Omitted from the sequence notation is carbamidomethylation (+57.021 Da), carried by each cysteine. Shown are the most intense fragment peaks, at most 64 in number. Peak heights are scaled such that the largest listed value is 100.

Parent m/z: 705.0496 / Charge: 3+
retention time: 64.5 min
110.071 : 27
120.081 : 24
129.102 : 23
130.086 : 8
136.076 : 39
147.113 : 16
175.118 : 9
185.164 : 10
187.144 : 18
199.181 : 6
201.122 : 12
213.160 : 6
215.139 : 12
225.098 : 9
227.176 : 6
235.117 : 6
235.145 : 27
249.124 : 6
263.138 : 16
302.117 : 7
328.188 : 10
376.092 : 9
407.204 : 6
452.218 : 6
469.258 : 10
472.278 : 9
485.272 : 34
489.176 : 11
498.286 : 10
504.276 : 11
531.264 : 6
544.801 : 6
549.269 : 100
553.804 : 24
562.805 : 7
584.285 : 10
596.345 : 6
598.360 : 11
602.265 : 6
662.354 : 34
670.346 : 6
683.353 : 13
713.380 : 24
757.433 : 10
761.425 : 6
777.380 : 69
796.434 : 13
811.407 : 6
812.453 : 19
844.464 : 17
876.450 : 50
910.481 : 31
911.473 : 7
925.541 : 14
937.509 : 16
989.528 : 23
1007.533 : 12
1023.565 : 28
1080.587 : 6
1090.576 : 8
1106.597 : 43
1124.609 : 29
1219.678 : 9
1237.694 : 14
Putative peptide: VYSPHVLNLTLVDLPGM(+15.99)TK
Chance of being right: 0.99
Other contenders: none found
Modified residues: oxidation on M17
Molecular formula: C96H157N23O28S
Calculated mass: 2112.1289 Da
Error: -0.9 ppm
Share of listed intensity explained: 77%
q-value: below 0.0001
Fragment matches: [(110.07, "H immonium"), (129.10, "y1-H2O+"), (130.09, "y1-NH3+"), (136.08, "Y immonium"), (147.11, "y1+"), (185.16, "int VL-CO"), (187.14, "int LT-CO"), (213.16, "int VL"), (215.14, "int LT"), (235.12, "int PH"), (235.15, "a2+"), (263.14, "b2+"), (302.12, "int PGM(+15.99)"), (328.19, "int LVD"), (452.22, "y4+"), (485.27, "y5-CH4SO+"), (531.26, "y5-H2O+"), (549.27, "y5+"), (553.80, "b10-H2O++"), (562.81, "b10++"), (584.29, "b5+"), (662.35, "y6+"), (683.35, "b6+"), (713.38, "y7-CH4SO+"), (777.38, "y7+"), (796.43, "b7+"), (812.45, "y8-CH4SO+"), (876.45, "y8+"), (910.48, "b8+"), (989.53, "y9+"), (1007.53, "y18++"), (1023.57, "b9+"), (1090.58, "y10+"), (1106.60, "b10-H2O+"), (1124.61, "b10+"), (1219.68, "b11-H2O+"), (1237.69, "b11+")]

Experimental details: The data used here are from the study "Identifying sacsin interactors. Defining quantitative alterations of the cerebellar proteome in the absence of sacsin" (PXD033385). Species in the dataset: Homo sapiens and Mus musculus. Sample conditions: strain: C57BL/6; material: cerebellum; genotype: Sacs knockout; extract: whole tissue lysate (8 M urea); method: Orbitrap Exploris 480. Proteins were cut into peptides with trypsin. Dissociation method: HCD.